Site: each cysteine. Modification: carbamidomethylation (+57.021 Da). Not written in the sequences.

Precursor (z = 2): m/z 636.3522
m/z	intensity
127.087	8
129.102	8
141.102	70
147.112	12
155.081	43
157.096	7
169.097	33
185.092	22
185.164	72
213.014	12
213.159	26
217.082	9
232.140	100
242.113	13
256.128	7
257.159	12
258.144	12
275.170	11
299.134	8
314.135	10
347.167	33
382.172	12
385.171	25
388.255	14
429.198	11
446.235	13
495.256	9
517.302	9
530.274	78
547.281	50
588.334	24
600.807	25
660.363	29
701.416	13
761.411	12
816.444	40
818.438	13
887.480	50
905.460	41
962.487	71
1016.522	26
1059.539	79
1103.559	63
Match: IVPGSGTITVN[Deamidated]GR
Match probability: 70%
Other candidates: LVPGSGTITVN[Deamidated]GR (confidence 25%)
The sequence fits with Ile and with Leu.
Observed mass: 1270.690 Da
Labelled peaks for the leading candidate:
- 127.09: internal PG-CO
- 155.08: internal PG
- 185.16: a2
- 213.16: b2
- 232.14: y2
- 242.11: internal PGS
- 299.13: internal PGSG
- 347.17: y3
- 446.24: y4
- 530.27: y11++
- 547.28: y5
- 660.36: y6
- 761.41: y7
- 818.44: y8
- 905.46: y9
- 962.49: y10
- 1059.54: y11

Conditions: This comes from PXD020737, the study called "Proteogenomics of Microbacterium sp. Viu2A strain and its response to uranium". organism=Microbacterium sp. Sample details: strain: Viu2A. Digestion was done with trypsin. Data acquired on Q Exactive HF.